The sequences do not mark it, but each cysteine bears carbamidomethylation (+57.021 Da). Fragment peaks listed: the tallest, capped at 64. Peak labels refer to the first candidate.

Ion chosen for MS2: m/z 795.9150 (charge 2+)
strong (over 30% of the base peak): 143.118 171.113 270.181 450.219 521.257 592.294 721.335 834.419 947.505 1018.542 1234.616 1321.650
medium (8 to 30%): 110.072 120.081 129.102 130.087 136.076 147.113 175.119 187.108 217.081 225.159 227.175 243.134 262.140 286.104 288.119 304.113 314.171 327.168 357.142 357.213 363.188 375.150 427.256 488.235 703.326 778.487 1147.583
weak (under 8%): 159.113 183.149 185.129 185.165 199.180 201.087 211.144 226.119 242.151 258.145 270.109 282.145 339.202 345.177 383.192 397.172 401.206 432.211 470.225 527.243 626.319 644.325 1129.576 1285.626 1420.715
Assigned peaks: 129.102 = y1-H2O+, 130.087 = y1-NH3+, 143.118 = a2+, 147.113 = y1+, 159.113 = VS-CO internal, 171.113 = b2+, 185.129 = AL internal, 187.108 = VS internal, 199.180 = LL-CO internal, 201.087 = EA internal, 217.081 = SE internal, 227.175 = LL internal, 243.134 = LE internal, 262.140 = y2+, 270.109 = SEA-H2O internal, 270.181 = b3+, 286.104 = SSE-H2O internal, 288.119 = SEA internal, 304.113 = SSE internal, 314.171 = EAL internal, 339.202 = b4-H2O+, 345.177 = y3-H2O+, 357.213 = b4+, 363.188 = y3+, 375.150 = SSEA internal, 401.206 = SEAL internal, 427.256 = EALL internal, 432.211 = y4-H2O+, 450.219 = y4+, 521.257 = y5+, 592.294 = y6+, 626.319 = b7-H2O+, 644.325 = b7+, 703.326 = y7-H2O+, 721.335 = y7+, 834.419 = y8+, 947.505 = y9+, 1018.542 = y10+, 1129.576 = y11-H2O+, 1147.583 = y11+, 1234.616 = y12+, 1321.650 = y13+, 1420.715 = y14+
Top hit: GLVSSEALLEAASTDK
Probability: 99%
Elemental formula: C67H115N17O27
Calculated monoisotopic mass: 1589.8148 Da
Precursor mass error: +0.4 ppm
Backbone bonds with an ion: 14 of 15
Residues whose order the peaks leave open: G1-L2

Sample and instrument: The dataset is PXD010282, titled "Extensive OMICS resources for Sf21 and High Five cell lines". Species listed for the study: Spodoptera frugiperda and Trichoplusia ni. Sample conditions: strain: Sf21; material: cells; extract: tryptic peptides, high pH reversed-phase prefractionated; method: MaxQuant Andromeda peak list, HCD FTMS. Enzyme used for proteolysis: trypsin. Fragment m/z values are singly charged equivalents where a charge could be assigned, and as recorded otherwise.